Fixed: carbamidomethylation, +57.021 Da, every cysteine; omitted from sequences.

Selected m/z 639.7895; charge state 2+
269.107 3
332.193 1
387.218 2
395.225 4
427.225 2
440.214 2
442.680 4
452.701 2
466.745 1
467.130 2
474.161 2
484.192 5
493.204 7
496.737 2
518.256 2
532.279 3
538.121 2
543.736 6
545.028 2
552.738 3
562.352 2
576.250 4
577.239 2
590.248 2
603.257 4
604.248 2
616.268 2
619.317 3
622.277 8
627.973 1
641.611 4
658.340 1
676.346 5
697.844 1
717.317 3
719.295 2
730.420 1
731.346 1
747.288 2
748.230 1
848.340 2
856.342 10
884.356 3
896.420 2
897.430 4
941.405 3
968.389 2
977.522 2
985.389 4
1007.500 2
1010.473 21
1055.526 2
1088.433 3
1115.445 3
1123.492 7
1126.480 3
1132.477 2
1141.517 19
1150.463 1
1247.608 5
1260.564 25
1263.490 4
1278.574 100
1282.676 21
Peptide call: HMNGYGSHTFK - 0.99
Mods: none
Calculated mass: 1277.5611 Da
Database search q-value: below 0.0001
Neutral mass: 1277.564 Da
Annotation: 269.107: b2 | 395.225: y3 | 442.680: b8(2+) | 484.192: b9-H2O(2+) | 493.204: b9(2+) | 496.737: y9-H2O(2+) | 532.279: y4 | 619.317: y5 | 658.340: y6-H2O | 676.346: y6 | 719.295: a7 | 747.288: b7 | 884.356: b8 | 896.420: y8 | 985.389: b9 | 1010.473: y9 | 1115.445: b10-NH3 | 1123.492: y10-H2O | 1132.477: b10 | 1141.517: y10 | 1278.574: precursor

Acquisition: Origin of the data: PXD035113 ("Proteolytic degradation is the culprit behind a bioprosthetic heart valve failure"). organism=Homo sapiens. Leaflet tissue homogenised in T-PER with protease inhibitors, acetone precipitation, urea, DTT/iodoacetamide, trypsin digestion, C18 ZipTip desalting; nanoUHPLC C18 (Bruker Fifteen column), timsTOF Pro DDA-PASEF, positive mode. Proteolysis was carried out with trypsin.